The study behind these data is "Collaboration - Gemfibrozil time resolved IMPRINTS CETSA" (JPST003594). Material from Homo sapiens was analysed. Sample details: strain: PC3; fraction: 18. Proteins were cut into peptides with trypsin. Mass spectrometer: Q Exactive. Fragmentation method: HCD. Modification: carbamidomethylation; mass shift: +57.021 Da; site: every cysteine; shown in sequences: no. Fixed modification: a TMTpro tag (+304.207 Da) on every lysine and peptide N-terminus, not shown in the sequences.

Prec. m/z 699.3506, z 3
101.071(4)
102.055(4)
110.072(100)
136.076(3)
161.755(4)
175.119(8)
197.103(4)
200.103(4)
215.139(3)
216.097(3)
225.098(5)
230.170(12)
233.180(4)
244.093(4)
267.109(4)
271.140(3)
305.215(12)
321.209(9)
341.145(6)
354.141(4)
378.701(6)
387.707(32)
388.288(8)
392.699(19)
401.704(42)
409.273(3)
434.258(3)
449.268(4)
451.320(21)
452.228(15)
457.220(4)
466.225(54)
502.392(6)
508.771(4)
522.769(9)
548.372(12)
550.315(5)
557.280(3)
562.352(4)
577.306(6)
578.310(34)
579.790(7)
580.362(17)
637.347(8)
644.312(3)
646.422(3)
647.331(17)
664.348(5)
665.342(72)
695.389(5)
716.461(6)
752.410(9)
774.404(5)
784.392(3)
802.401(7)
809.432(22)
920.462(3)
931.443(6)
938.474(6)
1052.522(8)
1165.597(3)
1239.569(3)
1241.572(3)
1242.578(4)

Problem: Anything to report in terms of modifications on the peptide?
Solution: None.

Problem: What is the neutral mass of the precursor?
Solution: 2095.030 Da, calculated as (m/z − 1.00728) × 3.

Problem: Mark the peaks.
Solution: 451.320 = y1; 580.362 = y2; 695.389 = y3; 752.410 = y4; 809.432 = y5; 938.474 = y6; 1052.522 = y7; 1165.597 = y8; 449.268 = b2; 578.310 = b3; 665.342 = b4; 802.401 = b5; 401.704 = b5^2; 931.443 = b6; 466.225 = b6^2; 522.769 = b7^2; 579.790 = b8^2; 644.312 = b9^2; 562.352 = y2-18; 920.462 = y6-18; 647.331 = b4-18; 784.392 = b5-18; 392.699 = b5-18^2; 457.220 = b6-18^2; 550.315 = a3; 637.347 = a4; 774.404 = a5; 197.103 = internal SH-28; 216.097 = internal NE-28; 225.098 = internal SH; 244.093 = internal NE; 267.109 = internal HE; 354.141 = internal ESH; 102.055 = immonium E; 110.072 = immonium H; 305.215 = cleaved tag

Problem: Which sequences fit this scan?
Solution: GSESHELNEGGDEK
Confidence: high, 99%
Also possible: nothing close